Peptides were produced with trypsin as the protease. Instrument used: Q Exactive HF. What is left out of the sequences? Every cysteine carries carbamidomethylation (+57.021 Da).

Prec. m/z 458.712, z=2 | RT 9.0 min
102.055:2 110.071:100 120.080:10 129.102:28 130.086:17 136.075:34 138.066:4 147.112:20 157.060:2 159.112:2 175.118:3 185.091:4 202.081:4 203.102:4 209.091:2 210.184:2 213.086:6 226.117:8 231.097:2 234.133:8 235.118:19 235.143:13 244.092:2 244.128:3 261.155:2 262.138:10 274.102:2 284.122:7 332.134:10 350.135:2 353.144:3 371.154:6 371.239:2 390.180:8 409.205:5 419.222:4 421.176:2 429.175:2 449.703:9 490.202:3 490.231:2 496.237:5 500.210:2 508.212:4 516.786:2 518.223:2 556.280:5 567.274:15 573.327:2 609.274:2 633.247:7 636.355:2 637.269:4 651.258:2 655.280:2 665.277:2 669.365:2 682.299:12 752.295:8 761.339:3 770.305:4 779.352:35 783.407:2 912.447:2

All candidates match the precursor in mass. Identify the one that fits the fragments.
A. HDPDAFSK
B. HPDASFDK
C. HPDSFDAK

B fits best. Matched b and y fragment ions: 5 for A, 13 for B and 8 for C.

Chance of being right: 99%
Interpreted peaks:
ion	m/z
H immonium	110.071
y7	779.352
y1-H2O	129.102
y1	147.112
b2	235.118
y1-NH3	130.086
y5	567.274
y6	682.299
b3-H2O	332.134
F immonium	120.080
y2	262.138
precursor-H2O^2+	449.703
b7-H2O	752.295
y7^2+	390.180
int(PDASFD)	633.247
int(PDA)	284.122
int(PD)	213.086
int(PDAS)	371.154
y4	496.237
y3	409.205
b5	508.212
b6-H2O	637.269
b7	770.305
int(PD-CO)	185.091
y2-H2O	244.128
b5-H2O	490.202
y7-H2O	761.339
int(PDASF)	518.223
b4	421.176
y6-NH3	665.277
b6	655.280
int(DAS)	274.102
int(SFD)	350.135